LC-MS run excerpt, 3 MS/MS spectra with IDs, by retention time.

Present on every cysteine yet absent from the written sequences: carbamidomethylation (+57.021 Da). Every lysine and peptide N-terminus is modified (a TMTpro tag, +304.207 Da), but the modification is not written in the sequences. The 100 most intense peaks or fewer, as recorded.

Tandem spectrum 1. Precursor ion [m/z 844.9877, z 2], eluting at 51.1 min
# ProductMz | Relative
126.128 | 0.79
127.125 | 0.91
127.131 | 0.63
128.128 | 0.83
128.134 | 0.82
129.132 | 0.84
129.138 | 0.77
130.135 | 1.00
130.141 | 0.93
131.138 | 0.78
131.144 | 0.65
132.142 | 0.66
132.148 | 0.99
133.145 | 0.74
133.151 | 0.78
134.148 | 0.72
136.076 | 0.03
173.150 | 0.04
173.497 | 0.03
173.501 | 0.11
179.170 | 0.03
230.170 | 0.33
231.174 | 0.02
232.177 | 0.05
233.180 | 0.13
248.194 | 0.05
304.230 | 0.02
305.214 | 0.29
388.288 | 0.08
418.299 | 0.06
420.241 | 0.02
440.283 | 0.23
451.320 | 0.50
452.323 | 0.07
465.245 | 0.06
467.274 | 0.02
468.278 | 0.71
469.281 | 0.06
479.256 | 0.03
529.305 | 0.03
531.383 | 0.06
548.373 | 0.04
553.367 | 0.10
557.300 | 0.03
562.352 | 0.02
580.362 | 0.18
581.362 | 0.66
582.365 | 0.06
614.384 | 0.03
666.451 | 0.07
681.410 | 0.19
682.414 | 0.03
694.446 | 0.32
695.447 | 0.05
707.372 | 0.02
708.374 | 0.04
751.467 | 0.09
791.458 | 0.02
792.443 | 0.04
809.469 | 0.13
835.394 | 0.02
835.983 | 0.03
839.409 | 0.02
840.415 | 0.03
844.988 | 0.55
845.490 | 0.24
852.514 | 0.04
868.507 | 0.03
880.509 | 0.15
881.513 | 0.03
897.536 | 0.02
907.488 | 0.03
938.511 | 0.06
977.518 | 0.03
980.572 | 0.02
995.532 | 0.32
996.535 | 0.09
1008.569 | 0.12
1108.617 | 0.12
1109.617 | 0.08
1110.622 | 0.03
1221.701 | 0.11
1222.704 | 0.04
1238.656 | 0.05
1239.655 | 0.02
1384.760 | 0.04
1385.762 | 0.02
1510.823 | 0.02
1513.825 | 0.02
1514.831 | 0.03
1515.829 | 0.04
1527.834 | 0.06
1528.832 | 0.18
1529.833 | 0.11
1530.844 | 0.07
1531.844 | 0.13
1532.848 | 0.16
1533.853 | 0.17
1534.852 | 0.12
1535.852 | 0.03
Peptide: YLIGEQTEK
Probability: 0.99
Theoretical neutral mass: 1687.9642 Da | Mass error: -2.0 ppm | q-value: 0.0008
Assignments: 126.128 (reporter), 127.125 (reporter), 127.131 (reporter), 128.128 (reporter), 128.134 (reporter), 129.132 (reporter), 129.138 (reporter), 130.135 (reporter), 130.141 (reporter), 131.138 (reporter), 131.144 (reporter), 132.142 (reporter), 132.148 (reporter), 133.145 (reporter), 133.151 (reporter), 134.148 (reporter), 136.076 (imm(Y)), 305.214 (whole tag), 440.283 (a1), 451.320 (y1), 452.323 (y1 iso1), 468.278 (b1), 469.281 (b1 iso1), 553.367 (a2), 562.352 (y2-H2O), 580.362 (y2), 581.362 (b2), 582.365 (b2 iso1), 666.451 (a3), 681.410 (y3), 682.414 (y3 iso1), 694.446 (b3), 695.447 (b3 iso1), 751.467 (b4), 791.458 (y4-H2O), 792.443 (y4-NH3), 809.469 (y4), 835.983 (precursor-H2O++), 844.988 (precursor++), 845.490 (precursor++ iso1), 852.514 (a5), 880.509 (b5), 881.513 (b5 iso1), 938.511 (y5), 977.518 (y6-H2O), 980.572 (a6), 995.532 (y6), 996.535 (y6 iso1), 1008.569 (b6), 1108.617 (y7), 1109.617 (y7 iso1), 1110.622 (y7 iso2), 1221.701 (y8), 1222.704 (y8 iso1), 1238.656 (b8), 1239.655 (b8 iso1)

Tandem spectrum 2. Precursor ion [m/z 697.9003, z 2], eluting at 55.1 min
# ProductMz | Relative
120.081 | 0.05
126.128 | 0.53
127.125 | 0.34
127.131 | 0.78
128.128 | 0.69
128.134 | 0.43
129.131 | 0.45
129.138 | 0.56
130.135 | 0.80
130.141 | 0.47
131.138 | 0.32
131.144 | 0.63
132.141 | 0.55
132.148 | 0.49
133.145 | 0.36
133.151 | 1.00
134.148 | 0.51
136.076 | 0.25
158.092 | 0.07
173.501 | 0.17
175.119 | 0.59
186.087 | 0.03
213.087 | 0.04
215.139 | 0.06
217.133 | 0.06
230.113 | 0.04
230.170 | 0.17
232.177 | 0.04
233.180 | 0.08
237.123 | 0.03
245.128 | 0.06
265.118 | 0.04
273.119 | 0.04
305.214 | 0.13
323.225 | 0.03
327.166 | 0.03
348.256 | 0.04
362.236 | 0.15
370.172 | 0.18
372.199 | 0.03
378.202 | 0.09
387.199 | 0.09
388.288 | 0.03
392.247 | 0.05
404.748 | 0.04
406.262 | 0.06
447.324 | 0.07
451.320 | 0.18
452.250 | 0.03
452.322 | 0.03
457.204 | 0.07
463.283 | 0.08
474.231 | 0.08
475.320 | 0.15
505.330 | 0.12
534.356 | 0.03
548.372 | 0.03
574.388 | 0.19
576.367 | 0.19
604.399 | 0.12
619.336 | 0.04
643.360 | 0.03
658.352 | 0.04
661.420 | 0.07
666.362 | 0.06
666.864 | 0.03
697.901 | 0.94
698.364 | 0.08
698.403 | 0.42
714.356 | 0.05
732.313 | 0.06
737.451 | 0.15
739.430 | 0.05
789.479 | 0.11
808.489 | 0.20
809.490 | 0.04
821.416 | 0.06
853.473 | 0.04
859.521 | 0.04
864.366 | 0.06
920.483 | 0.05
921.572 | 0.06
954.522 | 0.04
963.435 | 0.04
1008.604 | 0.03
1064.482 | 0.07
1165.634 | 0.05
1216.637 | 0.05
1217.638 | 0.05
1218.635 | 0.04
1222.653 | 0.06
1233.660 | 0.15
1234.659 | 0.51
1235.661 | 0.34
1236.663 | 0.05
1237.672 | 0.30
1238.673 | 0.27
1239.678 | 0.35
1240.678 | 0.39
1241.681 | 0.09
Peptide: GIVYAISPDR
Probability: 0.99
Theoretical neutral mass: 1393.7890 Da | Mass error: -2.1 ppm | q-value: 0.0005
Assignments: 126.128 (reporter), 127.125 (reporter), 127.131 (reporter), 128.128 (reporter), 128.134 (reporter), 129.131 (reporter), 129.138 (reporter), 130.135 (reporter), 130.141 (reporter), 131.138 (reporter), 131.144 (reporter), 132.141 (reporter), 132.148 (reporter), 133.145 (reporter), 133.151 (reporter), 134.148 (reporter), 136.076 (imm(Y)), 158.092 (y1-NH3), 175.119 (y1), 273.119 (y2-NH3), 305.214 (whole tag), 362.236 (b1), 370.172 (y3-NH3), 387.199 (y3), 447.324 (a2), 457.204 (y4-NH3), 474.231 (y4), 475.320 (b2), 574.388 (b3), 658.352 (y6), 697.901 (precursor++), 698.403 (precursor++ iso1), 737.451 (b4), 808.489 (b5), 809.490 (b5 iso1), 821.416 (y7), 920.483 (y8), 921.572 (b6), 1008.604 (b7)

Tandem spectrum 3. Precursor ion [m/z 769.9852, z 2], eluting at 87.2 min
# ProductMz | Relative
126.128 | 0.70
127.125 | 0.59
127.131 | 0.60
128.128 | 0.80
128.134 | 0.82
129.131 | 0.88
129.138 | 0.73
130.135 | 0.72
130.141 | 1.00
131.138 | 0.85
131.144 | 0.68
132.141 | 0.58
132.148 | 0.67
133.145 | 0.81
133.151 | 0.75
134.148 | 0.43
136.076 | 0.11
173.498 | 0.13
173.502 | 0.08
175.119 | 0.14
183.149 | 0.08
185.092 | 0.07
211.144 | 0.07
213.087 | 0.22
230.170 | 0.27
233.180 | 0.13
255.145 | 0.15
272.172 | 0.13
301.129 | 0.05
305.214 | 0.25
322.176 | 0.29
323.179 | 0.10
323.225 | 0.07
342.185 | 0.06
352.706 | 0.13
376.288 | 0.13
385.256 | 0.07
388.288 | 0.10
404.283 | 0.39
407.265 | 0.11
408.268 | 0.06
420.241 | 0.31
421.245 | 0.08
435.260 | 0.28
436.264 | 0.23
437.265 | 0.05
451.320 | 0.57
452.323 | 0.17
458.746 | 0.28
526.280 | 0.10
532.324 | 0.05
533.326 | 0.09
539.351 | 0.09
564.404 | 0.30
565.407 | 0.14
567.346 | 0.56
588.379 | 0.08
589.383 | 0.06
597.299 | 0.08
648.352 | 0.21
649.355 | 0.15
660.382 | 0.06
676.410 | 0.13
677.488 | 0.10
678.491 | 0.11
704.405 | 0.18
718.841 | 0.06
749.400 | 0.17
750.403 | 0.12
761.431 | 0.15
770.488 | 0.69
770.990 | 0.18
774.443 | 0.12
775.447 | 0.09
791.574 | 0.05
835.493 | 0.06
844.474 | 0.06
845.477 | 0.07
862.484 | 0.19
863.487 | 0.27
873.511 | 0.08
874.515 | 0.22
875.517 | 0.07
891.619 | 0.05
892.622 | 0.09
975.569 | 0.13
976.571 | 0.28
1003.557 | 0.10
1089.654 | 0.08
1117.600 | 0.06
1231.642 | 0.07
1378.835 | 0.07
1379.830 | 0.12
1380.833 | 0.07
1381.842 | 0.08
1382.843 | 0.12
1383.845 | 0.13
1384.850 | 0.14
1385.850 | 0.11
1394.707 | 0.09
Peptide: DIDTLILK
Probability: 0.99
Theoretical neutral mass: 1537.9576 Da | Mass error: -1.2 ppm | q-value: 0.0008 | Protein match: Transmembrane protein 178A (Tmem178a, Q68FV0)
Assignments: 126.128 (reporter), 127.125 (reporter), 127.131 (reporter), 128.128 (reporter), 128.134 (reporter), 129.131 (reporter), 129.138 (reporter), 130.135 (reporter), 130.141 (reporter), 131.138 (reporter), 131.144 (reporter), 132.141 (reporter), 132.148 (reporter), 133.145 (reporter), 133.151 (reporter), 134.148 (reporter), 305.214 (whole tag), 420.241 (b1), 421.245 (b1 iso1), 451.320 (y1), 452.323 (y1 iso1), 533.326 (b2), 564.404 (y2), 565.407 (y2 iso1), 648.352 (b3), 649.355 (b3 iso1), 677.488 (y3), 749.400 (b4), 750.403 (b4 iso1), 844.474 (b5-H2O), 862.484 (b5), 891.619 (y5), 975.569 (b6)

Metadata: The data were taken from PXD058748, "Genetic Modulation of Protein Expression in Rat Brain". The biological material was derived from Rattus norvegicus. The sample: material: whole brain. Digestion was done with trypsin. Acquisition: HCD on Orbitrap Fusion.